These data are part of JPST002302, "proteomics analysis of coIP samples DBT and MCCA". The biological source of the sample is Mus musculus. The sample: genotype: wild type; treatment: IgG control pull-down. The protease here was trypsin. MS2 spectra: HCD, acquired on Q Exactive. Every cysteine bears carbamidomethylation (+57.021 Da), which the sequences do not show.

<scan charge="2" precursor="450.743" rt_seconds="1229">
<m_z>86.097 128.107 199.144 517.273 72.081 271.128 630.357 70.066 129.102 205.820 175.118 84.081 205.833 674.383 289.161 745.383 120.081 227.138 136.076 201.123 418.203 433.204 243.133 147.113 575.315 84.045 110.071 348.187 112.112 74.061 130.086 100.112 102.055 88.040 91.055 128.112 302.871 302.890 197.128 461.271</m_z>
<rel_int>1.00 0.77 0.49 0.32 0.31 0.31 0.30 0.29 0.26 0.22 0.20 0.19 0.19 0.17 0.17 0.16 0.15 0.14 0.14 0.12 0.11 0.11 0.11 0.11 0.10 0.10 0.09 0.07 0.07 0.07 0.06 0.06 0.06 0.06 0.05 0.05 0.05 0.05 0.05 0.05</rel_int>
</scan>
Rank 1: (ac)-VELVENR
Probability: 0.99
Competing matches: n/a
Share of listed intensity explained: 40%
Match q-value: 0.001
From protein: Inhibitor of growth protein 1 (Ing1, Q9QXV3)
Position in protein: 96-102
Protein's organism: Mus musculus
Peak annotations:
ion	m/z
V immonium	72.081
E-H2O immonium	84.045
L/I immonium	86.097
E immonium	102.055
y1	175.118
a2	243.133
b2	271.128
y2	289.161
y3	418.203
y4	517.273
y5	630.357